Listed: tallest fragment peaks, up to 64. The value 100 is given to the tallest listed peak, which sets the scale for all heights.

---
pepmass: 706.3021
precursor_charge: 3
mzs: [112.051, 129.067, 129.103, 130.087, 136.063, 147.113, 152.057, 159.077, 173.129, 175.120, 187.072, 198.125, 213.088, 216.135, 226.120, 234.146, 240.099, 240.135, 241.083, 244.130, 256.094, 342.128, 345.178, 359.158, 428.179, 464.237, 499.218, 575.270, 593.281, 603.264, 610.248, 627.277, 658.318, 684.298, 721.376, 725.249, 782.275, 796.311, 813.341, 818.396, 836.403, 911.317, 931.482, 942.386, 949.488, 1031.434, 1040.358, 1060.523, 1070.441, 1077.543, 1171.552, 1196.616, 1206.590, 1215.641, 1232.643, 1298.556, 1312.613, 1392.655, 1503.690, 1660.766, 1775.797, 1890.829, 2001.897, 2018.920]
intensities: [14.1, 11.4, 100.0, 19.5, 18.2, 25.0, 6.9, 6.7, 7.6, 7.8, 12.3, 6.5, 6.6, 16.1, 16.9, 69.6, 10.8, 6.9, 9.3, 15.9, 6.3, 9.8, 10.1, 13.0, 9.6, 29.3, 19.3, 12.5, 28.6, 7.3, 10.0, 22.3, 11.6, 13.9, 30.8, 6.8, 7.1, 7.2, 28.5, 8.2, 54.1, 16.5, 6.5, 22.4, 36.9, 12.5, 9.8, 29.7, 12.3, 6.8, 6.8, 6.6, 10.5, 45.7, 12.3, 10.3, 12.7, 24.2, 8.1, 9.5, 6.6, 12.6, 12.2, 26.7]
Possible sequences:
1) KDDS(ph)AQGEEQLDKETESK (prob. 99%)
Modified residues: phosphorylation on S4
Elemental formula: C81H134N23O41P
Monoisotopic mass: 2115.8845 Da
Error: -0.0 ppm
Bond coverage: 13 of 17
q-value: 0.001
Residues whose order the peaks leave open: K1-D2, S4-Q6, T15-E16
Interpreted peaks: y1-H2O = 129.10, y1-NH3 = 130.09, y1 = 147.11, int GE-CO = 159.08, int GE = 187.07, a2 = 216.14, b2-H2O = 226.12, y2 = 234.15, b2 = 244.13, b3-NH3 = 342.13, y3-H2O = 345.18, b3 = 359.16, b4-H3PO4 = 428.18, y4 = 464.24, b5-H3PO4 = 499.22, y5-H2O = 575.27, y5 = 593.28, b6-H3PO4 = 627.28, b7-H3PO4 = 684.30, y6 = 721.38, b6 = 725.25, b7 = 782.28, b8-H3PO4 = 813.34, y7-H2O = 818.40, y7 = 836.40, b8 = 911.32, y8-H2O = 931.48, b16^2+ = 942.39, y8 = 949.49, b9 = 1040.36, y9-NH3 = 1060.52, b10-H3PO4 = 1070.44, y9 = 1077.54, y10 = 1206.59, b12-H3PO4 = 1298.56, y12 = 1392.66, y13-NH3 = 1503.69, y15-H3PO4 = 1660.77, y16-H3PO4 = 1775.80, y17-H3PO4 = 1890.83

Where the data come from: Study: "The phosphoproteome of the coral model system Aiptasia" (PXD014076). The analysed material came from Exaiptasia diaphana. Experimental condition: material: whole anemones; extract: TiO2 phosphopeptide enrichment after high pH fractionation. Protease: trypsin. Fragments with a clear isotope pattern were recalculated as singly charged ions.